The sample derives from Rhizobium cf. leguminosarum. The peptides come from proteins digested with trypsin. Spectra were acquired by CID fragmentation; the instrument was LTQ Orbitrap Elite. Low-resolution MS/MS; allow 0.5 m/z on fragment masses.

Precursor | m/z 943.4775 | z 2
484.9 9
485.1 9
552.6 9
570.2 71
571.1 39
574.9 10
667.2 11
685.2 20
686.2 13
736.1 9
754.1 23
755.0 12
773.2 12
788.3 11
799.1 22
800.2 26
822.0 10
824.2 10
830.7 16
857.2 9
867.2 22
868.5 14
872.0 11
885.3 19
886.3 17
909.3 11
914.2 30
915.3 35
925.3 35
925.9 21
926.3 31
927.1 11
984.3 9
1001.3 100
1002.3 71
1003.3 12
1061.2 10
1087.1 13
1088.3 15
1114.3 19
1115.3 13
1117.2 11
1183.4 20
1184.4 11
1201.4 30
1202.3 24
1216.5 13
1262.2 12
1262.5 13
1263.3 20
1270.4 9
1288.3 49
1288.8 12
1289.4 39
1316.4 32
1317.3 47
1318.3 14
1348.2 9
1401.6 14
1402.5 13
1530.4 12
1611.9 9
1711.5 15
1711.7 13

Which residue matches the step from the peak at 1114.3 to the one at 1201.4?
Observed 87.1, residue mass 87.0, matched to serine (S).

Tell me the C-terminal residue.
Arginine, i.e. R.

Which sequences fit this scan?
ILEELSSLSDGGDPNLAR
Conf.: 99%
Lower-ranked matches: none close

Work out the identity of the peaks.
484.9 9 none
485.1 9 b4
552.6 9 none
570.2 71 y5
571.1 39 none
574.9 10 none
667.2 11 b6-H2O or y6-H2O
685.2 20 b6 or y6
686.2 13 none
736.1 9 none
754.1 23 b7-H2O
755.0 12 b7-H2O 13C
773.2 12 none
788.3 11 none
799.1 22 y8
800.2 26 none
822.0 10 none
824.2 10 none
830.7 16 none
857.2 9 a8
867.2 22 b8-H2O
868.5 14 none
872.0 11 none
885.3 19 b8
886.3 17 none
909.3 11 none
914.2 30 y9
915.3 35 none
925.3 35 none
925.9 21 none
926.3 31 none
927.1 11 none
984.3 9 y10-NH3
1001.3 100 y10
1002.3 71 y10 13C
1003.3 12 none
1061.2 10 none
1087.1 13 none
1088.3 15 none
1114.3 19 y11
1115.3 13 y11 13C
1117.2 11 none
1183.4 20 b12-H2O
1184.4 11 none
1201.4 30 y12
1202.3 24 y12 13C
1216.5 13 none
1262.2 12 none
1262.5 13 none
1263.3 20 none
1270.4 9 y13-H2O
1288.3 49 y13
1288.8 12 none
1289.4 39 none
1316.4 32 b13
1317.3 47 none
1318.3 14 none
1348.2 9 none
1401.6 14 y14
1402.5 13 y14 13C
1530.4 12 y15
1611.9 9 none
1711.5 15 none
1711.7 13 b17

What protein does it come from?
NAD-specific glutamate dehydrogenase (gdh, A0A2K9Z9X4, Rhizobium leguminosarum), residues 1557 to 1574; the same sequence is also encoded elsewhere (other genes: 12).

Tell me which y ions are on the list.
y5, y8, y9, y10, y11, y12, y13, y14 and y15.